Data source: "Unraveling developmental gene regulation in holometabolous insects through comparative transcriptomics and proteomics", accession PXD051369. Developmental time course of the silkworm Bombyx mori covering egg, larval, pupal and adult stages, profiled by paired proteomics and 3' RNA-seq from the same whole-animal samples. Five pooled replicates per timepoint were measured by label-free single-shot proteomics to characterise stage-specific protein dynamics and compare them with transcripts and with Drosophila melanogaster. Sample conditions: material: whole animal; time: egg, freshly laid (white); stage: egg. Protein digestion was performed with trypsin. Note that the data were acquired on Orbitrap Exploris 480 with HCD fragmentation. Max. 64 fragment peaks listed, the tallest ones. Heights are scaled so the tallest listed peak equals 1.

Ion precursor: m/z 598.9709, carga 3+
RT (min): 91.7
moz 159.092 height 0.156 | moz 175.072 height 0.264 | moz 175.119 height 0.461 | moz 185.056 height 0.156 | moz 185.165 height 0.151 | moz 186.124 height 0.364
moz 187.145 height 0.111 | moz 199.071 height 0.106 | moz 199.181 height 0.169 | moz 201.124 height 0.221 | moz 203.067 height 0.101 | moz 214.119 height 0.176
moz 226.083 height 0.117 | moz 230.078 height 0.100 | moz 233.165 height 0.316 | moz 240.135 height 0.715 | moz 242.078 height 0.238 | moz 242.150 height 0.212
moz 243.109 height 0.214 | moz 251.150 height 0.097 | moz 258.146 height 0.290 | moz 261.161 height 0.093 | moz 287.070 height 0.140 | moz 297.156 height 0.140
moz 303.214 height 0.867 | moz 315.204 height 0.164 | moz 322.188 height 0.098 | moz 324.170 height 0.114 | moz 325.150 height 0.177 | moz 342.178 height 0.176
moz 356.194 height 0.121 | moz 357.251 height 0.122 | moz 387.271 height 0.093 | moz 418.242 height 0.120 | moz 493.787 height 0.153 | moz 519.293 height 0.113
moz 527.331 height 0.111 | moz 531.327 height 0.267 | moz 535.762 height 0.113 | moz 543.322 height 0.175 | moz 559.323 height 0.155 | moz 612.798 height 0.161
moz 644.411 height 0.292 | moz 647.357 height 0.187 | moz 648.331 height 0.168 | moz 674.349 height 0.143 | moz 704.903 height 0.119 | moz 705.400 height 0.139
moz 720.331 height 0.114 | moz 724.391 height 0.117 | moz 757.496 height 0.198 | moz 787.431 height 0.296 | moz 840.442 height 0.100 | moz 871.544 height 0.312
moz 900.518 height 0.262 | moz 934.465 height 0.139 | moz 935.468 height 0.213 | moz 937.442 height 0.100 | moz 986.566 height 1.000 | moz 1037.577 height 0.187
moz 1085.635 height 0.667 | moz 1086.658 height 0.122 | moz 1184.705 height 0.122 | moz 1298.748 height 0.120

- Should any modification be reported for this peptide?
  No, there is none to report.

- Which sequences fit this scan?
  DSGAQADIHLLDGDLVR
Certainty: 99%

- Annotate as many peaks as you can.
  a2 175.07, y1 175.12, b2-H2O 185.06, b2 203.07, b3-H2O 242.08, y3 387.27, y9++ 519.29, y5 559.32, y6 674.35, y13-NH3++ 724.39, y7 787.43, y16++ 840.44, y8 900.52, y9 1037.58

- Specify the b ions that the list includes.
  b2.